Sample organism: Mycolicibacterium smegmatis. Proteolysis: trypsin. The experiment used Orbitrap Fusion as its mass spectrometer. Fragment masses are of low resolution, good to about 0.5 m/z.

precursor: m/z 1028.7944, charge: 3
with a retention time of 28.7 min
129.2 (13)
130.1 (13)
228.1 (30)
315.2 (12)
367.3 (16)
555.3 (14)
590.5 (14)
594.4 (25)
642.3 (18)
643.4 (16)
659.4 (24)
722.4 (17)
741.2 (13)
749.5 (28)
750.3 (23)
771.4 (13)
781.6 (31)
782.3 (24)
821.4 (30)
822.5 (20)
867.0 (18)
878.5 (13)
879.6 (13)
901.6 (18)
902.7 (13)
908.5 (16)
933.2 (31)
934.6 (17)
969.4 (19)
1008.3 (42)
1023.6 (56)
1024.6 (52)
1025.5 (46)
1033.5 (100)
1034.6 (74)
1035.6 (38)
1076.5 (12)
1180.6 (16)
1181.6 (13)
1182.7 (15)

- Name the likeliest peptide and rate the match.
  VQATGHQVIWQC[Carbamidomethyl]DPM[Oxidation]HGNTHESSTGYK
Match probability: 0.99

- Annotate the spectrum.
  129.2,y1-H2O
228.1,b2
367.3,y3
555.3,y5
594.4,b6
642.3,y6
659.4,y12^2
722.4,b7
771.4,y7
781.6,y14^2
821.4,b8
822.5,b8 iso1
908.5,y8
934.6,b9
1180.6,y11
1181.6,y11 iso1

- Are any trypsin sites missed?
  No missed cleavages.

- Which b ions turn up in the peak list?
  b2, b6, b7, b8 and b9.